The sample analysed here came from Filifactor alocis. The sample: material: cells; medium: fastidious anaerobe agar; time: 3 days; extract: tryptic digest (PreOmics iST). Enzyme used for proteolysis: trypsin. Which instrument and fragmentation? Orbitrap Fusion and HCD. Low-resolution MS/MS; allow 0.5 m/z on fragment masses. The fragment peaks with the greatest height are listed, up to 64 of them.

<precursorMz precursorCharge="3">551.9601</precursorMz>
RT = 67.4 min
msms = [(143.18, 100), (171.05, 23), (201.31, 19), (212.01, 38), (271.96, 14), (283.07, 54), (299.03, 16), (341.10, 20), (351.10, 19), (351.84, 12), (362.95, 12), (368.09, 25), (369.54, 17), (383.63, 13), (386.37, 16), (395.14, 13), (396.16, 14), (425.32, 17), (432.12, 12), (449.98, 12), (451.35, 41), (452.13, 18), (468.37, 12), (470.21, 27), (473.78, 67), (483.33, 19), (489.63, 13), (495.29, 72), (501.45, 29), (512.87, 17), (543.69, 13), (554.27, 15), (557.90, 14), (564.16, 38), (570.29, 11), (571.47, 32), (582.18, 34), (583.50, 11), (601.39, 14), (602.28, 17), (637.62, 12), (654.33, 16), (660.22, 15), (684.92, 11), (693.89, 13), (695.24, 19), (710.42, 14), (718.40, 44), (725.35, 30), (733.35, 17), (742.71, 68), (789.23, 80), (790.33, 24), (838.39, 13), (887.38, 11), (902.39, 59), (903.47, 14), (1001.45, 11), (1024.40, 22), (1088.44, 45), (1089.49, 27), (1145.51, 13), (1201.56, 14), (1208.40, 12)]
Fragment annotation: a2 = 143.18; b2 = 171.05; y3 = 341.10; y4 = 470.21; y14³⁺ = 495.29; y9²⁺ = 501.45; y11²⁺ = 601.39; y13-H2O²⁺ = 684.92; y13²⁺ = 693.89; y6 = 718.40; y14-H2O²⁺ = 733.35; y14²⁺ = 742.71; y7 = 789.23; y7 13C = 790.33; y8 = 902.39; y8 13C = 903.47; y9 = 1001.45; y10 = 1088.44; y10 13C = 1089.49; y11 = 1201.56
Possible identities:
  GLPNAISVIAM[Oxidation]TEHGK (very high, 99%)
Mods: oxidation on M11
Formula: C71H120N20O23S
Mass error: +1.7 ppm
Intensity explained: 45%
Cleavages seen: 10 of 15
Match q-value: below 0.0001
Taxon: Filifactor alocis
Order not shown by the fragments: G1-L2, N4-A5, M11-T12, H14-K16